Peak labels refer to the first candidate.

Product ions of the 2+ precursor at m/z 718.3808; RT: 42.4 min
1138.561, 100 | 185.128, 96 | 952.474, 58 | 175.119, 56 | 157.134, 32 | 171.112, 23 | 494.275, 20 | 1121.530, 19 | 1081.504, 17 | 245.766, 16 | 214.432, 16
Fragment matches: 175.119: y1; 494.275: y4; 952.474: y8; 1138.561: y10; 185.128: b2; 1121.530: y10-NH3; 157.134: a2; 171.112: int(LG)
Candidate: IALGETTQQTAFR (confidence 0.90)
Theoretical neutral mass: 1434.7467 Da
Error: +0.2 ppm
Share of listed intensity explained: 89%
Backbone bonds with an ion: 5 of 12
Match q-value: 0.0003
Observed mass: 1434.747 Da
Order not shown by the fragments: I1-A2, G4-E5, T6-Q9, T10-F12

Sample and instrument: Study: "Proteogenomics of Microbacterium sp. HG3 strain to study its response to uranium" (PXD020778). Sample organism: Microbacterium sp. Sample details: strain: HG3. Digested with trypsin. The mass spectrometer used for acquisition was Q Exactive HF.